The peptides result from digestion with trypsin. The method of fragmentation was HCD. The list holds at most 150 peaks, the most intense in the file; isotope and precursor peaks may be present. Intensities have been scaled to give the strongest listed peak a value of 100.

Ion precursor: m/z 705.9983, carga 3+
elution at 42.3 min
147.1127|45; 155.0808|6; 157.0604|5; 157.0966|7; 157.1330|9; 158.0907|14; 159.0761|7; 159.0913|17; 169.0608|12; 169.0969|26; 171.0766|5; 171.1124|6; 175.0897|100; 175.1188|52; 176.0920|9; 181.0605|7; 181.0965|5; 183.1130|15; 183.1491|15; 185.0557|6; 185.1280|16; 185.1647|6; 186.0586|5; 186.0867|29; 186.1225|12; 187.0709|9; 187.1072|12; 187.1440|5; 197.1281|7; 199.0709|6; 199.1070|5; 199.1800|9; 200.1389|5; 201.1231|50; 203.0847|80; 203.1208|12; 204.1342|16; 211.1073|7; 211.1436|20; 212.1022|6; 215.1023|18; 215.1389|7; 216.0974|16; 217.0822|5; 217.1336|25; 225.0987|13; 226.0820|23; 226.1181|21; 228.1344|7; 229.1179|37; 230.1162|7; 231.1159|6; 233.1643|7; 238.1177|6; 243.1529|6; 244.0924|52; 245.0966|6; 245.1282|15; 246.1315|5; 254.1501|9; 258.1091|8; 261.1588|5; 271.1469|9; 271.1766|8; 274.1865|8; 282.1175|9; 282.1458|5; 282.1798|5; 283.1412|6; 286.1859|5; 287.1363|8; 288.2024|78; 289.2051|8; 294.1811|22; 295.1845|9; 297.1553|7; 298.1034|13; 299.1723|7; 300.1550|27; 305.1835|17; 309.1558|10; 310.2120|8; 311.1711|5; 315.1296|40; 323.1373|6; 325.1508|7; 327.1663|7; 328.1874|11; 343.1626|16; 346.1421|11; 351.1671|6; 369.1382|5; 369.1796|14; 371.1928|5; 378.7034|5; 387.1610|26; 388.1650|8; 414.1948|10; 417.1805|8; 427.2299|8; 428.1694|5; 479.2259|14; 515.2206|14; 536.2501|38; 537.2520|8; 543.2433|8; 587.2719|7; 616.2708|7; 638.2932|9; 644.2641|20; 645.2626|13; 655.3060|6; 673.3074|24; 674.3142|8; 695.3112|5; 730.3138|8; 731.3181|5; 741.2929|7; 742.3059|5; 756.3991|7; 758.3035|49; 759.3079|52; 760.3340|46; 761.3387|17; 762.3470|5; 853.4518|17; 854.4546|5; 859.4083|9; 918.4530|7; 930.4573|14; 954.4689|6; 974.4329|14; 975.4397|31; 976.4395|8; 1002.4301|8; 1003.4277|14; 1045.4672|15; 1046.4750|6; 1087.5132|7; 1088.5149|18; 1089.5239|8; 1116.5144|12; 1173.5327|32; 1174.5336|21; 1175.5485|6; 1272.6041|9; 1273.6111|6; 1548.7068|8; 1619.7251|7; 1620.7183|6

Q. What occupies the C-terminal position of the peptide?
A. K (lysine).

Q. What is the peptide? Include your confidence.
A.
1. AMVDLANEVGADAVSHGC(+71.04)TGK (90%)

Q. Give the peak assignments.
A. 147.1127 = y1 +K | 204.1342 = y2 +G | 305.1835 = y3 +T | 479.2259 = y4 +C(+71.04) | 536.2501 = y5 +G | 673.3074 = y6 +H | 760.3340 = y7 +S | 859.4083 = y8 +V | 930.4573 = y9 +A | 1045.4672 = y10 +D | 1116.5144 = y11 +A | 1173.5327 = y12 +G | 587.2719 = y12²⁺ | 1272.6041 = y13 +V | 203.0847 = b2 +AM | 417.1805 = b4 +VD | 186.1225 = y2-H2O | 187.1072 = y2-NH3 | 231.1159 = y4-H2O²⁺ | 655.3060 = y6-H2O | 1619.7251 = b17-H2O | 175.0897 = a2 | 228.1344 = int(VGA) | 244.0924 = int(GAD) | 258.1091 = int(ADA) | 282.1175 = int(SHG) | 299.1723 = int(LAN) | 300.1550 = int(DLA) | 315.1296 = int(ANE) | 325.1508 = int(NEV-H2O) | 328.1874 = int(VDL) | 343.1626 = int(NEV) | 346.1421 = int(MVD) | 176.0920 = a2 isotope | 245.0966 = int(GAD) isotope | 537.2520 = y5 isotope | 674.3142 = y6 isotope | 761.3387 = y7 isotope | 762.3470 = y7 2nd isotope | 1046.4750 = y10 isotope | 1174.5336 = y12 isotope | 1273.6111 = y13 isotope | 1620.7183 = b17-H2O isotope

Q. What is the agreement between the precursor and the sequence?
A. A theoretical m/z of 705.9981 puts the error at +0.3 ppm.

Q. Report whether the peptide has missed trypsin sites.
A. Zero.

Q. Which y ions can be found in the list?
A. y1, y2, y3, y4, y5, y6, y7, y8, y9, y10, y11, y12 and y13.